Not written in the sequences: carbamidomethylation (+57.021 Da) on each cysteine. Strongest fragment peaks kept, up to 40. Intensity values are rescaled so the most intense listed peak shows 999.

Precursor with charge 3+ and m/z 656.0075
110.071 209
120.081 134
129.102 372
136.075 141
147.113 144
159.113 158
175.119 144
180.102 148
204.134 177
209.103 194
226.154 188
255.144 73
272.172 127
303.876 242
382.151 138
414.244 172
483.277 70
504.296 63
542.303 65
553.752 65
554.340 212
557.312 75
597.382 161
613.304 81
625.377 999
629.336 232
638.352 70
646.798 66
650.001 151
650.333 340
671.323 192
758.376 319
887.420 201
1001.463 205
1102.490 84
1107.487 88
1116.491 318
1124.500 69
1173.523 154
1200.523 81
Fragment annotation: 175.119: y(1), 272.172: y(2), 414.244: y(4), 542.303: y(5), 629.336: y(6), 758.376: y(7), 887.420: y(8), 1001.463: y(9), 1116.491: y(10), 671.323: y(12)²⁺, 554.340: b(5), 625.377: b(6), 483.277: b(9)²⁺, 255.144: y(2)-NH3, 597.382: a(6), 650.001: prec-H2O³⁺, 650.333: prec-NH3³⁺, 226.154: int PK
Proposed peptide: IRNVAAPKDNEESQAAPR [near certain, 99%]
Modified residues: none
Elemental formula: C81H136N28O29
Precursor error: -1.1 ppm
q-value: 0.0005
Organism: Homo sapiens

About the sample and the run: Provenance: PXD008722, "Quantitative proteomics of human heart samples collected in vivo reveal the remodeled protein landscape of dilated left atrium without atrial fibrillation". The specimen is from Homo sapiens. Recorded for this sample: material: right atrium biopsy; clinical group: mitral valve regurgitation; fraction: 6. Digestion enzyme: trypsin. Fragmentation by HCD; spectra measured on Q Exactive.